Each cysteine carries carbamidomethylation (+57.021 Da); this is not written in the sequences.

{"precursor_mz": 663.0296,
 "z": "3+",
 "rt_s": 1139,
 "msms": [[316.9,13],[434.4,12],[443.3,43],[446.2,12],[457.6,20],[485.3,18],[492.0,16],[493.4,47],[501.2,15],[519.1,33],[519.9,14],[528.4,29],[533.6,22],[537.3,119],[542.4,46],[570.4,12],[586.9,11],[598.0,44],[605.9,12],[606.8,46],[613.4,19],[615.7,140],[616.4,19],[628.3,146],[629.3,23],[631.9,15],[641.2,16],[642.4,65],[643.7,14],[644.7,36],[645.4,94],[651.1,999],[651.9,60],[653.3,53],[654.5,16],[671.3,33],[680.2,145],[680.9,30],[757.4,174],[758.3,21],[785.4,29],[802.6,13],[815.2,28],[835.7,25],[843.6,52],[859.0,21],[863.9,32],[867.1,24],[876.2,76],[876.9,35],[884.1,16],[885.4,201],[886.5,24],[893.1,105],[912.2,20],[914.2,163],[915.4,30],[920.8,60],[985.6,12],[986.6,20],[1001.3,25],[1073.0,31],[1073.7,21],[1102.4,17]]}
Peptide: TTVAAKGDAVSTQEPITVAK
Confidence in the match: 99%
Other possibilities: nothing close
Chemical formula: C85H147N23O31
Calculated mass: 1986.0633 Da
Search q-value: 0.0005
From protein: serine-type D-Ala-D-Ala carboxypeptidase (C8U37_1134, A0A2T5IIE6)
Position in protein: 310-329
Organism: Trichococcus patagoniensis
Observed mass: 1986.067 Da
Order not shown by the fragments: A4-V10, S11-T12, P15-I16, T17-A19
Matched peaks: y8++ at 443.3 | y10++ at 537.3 | b13++ at 615.7 | y6+ at 628.3 | b14++ or y13++ at 680.2 | y7+ at 757.4 | y7+ M+1 at 758.3 | b16++ at 785.4 | y17++ at 843.6 | y8+ at 885.4 | y8+ M+1 at 886.5 | y18++ at 893.1 | b10+ at 914.2 | b10+ M+1 at 915.4 | b19++ at 920.8 | y10+ at 1073.7

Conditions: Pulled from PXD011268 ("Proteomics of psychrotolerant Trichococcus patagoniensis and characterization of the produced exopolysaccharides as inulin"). Sample origin: Trichococcus patagoniensis. Experimental condition: strain: DSM 18806T; material: cells; treatment: growth at 30 °C; extract: French press lysate, in-gel tryptic digest; fraction: gel slice b. Protein digestion was performed with trypsin. Fragmentation by CID; spectra measured on LTQ Orbitrap. MS2 resolution: low (0.5 m/z tolerance).